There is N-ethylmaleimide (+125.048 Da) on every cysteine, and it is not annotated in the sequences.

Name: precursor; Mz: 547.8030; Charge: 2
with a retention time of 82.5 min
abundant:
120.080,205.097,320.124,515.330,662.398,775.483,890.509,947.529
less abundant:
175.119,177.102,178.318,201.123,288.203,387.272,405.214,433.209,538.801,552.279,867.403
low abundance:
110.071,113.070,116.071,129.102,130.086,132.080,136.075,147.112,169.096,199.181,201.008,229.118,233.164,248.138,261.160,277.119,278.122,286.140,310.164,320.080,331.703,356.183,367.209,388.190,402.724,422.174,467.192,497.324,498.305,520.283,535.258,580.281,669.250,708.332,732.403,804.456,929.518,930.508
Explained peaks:
ion	m/z
y1 +R	175.119
y2 +L	288.203
y3 +V	387.272
y4 +Q	515.330
y5 +F	662.398
y5 2+	331.703
y6 +L	775.483
y7 +D	890.509
y8 +G	947.529
b2 +FG	205.097
b3 +D	320.124
b4 +L	433.209
b5 +F	580.281
b6 +Q	708.332
y4-NH3	498.305
y8-H2O	929.518
y8-NH3	930.508
a2	177.102
a4	405.214
a5	552.279
prec-H2O 2+	538.801
internal DL-CO	201.123
internal DL	229.118
internal LF-CO	233.164
internal LF	261.160
internal GDL	286.140
immonium F	120.080
Sequence: FGDLFQVLR
Assignment confidence: high
Other candidates: none close
PTMs: none; Precursor error: -0.5 ppm; Intensity explained: 89%; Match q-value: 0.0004; Source protein: BY PROTMAP: gi|647402510|emb|CDR48743.1| RHTO0S20e00408g1_1 [Rhodosporidium toruloides] (FGENESH: predicted gene_15.14, A0A0K3CQA9); Residues: 56-64; Precursor neutral mass: 1093.591 Da; Residues whose order the peaks leave open: none

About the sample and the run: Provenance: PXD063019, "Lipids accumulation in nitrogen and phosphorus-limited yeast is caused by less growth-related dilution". Species listed for the study: Yarrowia lipolytica and Rhodotorula toruloides. Recorded for this sample: strain: IFO0880; material: cells; method: label-free data-dependent acquisition, Orbitrap Fusion Lumos. Digestion protease: trypsin. Fragment ions were generated by HCD.